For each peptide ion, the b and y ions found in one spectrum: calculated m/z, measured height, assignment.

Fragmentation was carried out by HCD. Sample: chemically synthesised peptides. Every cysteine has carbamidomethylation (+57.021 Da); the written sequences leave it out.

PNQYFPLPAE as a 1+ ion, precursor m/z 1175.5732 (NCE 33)
212.103|33%[b(2)+] 219.098|5%[y(2)+] 316.150|94%[y(3)+] 340.162|100%[b(3)+] 429.234|7%[y(4)+] 503.225|46%[b(4)+] 526.287|11%[y(5)+] 650.293|15%[b(5)+] 673.356|6%[y(6)+] 747.346|9%[b(6)+]
860.430|4%[b(7)+]

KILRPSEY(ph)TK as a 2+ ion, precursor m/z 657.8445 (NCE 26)
147.113|35%[y(1)+] 242.186|5%[b(2)+] 248.160|28%[y(2)+] 355.270|4%[b(3)+] 491.190|37%[y(3)+] 511.371|91%[b(4)+] 534.268|15%[b(8)++] 537.255|24%[y(8)++] 584.792|57%[b(9)++] 593.797|100%[y(9)++]
804.318|84%[y(6)+] 824.499|36%[b(7)+] 960.419|14%[y(7)+] 1067.529|29%[b(8)+] 1073.503|22%[y(8)+] 1168.576|41%[b(9)+] 1186.587|28%[y(9)+]

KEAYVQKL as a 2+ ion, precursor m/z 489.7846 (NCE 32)
132.102|18%[y(1)+] 258.145|25%[b(2)+] 260.197|100%[y(2)+] 329.182|14%[b(3)+] 388.255|29%[y(3)+] 487.324|21%[y(4)+] 492.245|39%[b(4)+] 591.314|86%[b(5)+] 650.387|21%[y(5)+] 719.372|64%[b(6)+]
721.424|61%[y(6)+] 847.467|18%[b(7)+] 850.467|57%[y(7)+]

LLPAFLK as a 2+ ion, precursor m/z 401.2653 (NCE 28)
147.113|5%[y(1)+] 227.175|22%[b(2)+] 260.197|9%[y(2)+] 288.181|65%[y(5)++] 344.723|1%[y(6)++] 407.265|14%[y(3)+] 478.302|11%[y(4)+] 575.355|100%[y(5)+] 688.439|2%[y(6)+]

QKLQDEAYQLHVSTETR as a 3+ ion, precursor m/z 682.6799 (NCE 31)
175.119|10%[y(1)+] 257.161|8%[b(2)+] 276.167|60%[y(2)+] 370.245|21%[b(3)+] 405.209|6%[y(3)+] 415.212|38%[y(7)++] 471.754|8%[y(8)++] 506.257|10%[y(4)+] 535.783|8%[y(9)++] 593.289|100%[y(5)+]
613.330|4%[b(5)+] 617.315|17%[y(10)++] 652.833|21%[y(11)++] 677.841|4%[b(11)++] 692.357|83%[y(6)+] 717.355|25%[y(12)++] 774.868|44%[y(13)++] 813.410|6%[b(7)+] 829.416|79%[y(7)+] 838.897|29%[y(14)++]
895.439|50%[y(15)++] 942.500|33%[y(8)+] 976.473|4%[b(8)+] 1070.559|17%[y(9)+] 1233.622|10%[y(10)+] 1304.659|6%[y(11)+] 1548.729|4%[y(13)+]

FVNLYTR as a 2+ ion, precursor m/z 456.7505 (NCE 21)
175.119|3%[y(1)+] 247.144|35%[b(2)+] 276.167|4%[y(2)+] 333.682|2%[y(5)++] 361.187|12%[b(3)+] 383.216|1%[y(6)++] 439.230|18%[y(3)+] 474.271|2%[b(4)+] 552.314|12%[y(4)+] 637.334|2%[b(5)+]
666.357|100%[y(5)+] 765.425|9%[y(6)+]

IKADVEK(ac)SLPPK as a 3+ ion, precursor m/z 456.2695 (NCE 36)
147.113|18%[y(1)+] 171.113|3%[y(3)++] 242.186|5%[b(2)+] 244.166|45%[y(2)+] 313.223|1%[b(3)+] 341.218|100%[y(3)+] 428.250|7%[b(4)+] 454.302|4%[y(4)+] 527.319|5%[b(5)+] 541.334|9%[y(5)+]
656.361|4%[b(6)+] 711.440|5%[y(6)+]

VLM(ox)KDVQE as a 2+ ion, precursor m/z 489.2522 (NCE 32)
148.060|69%[y(1)+] 213.160|61%[b(2)+] 302.162|5%[b(5)++] 351.696|5%[b(6)++] 360.195|15%[b(3)+] 415.726|3%[b(7)++] 439.718|26%[y(7)++] 488.290|4%[b(4)+] 603.317|56%[b(5)+] 618.309|67%[y(5)+]
702.385|39%[b(6)+] 765.345|100%[y(6)+] 830.444|10%[b(7)+] 878.429|33%[y(7)+]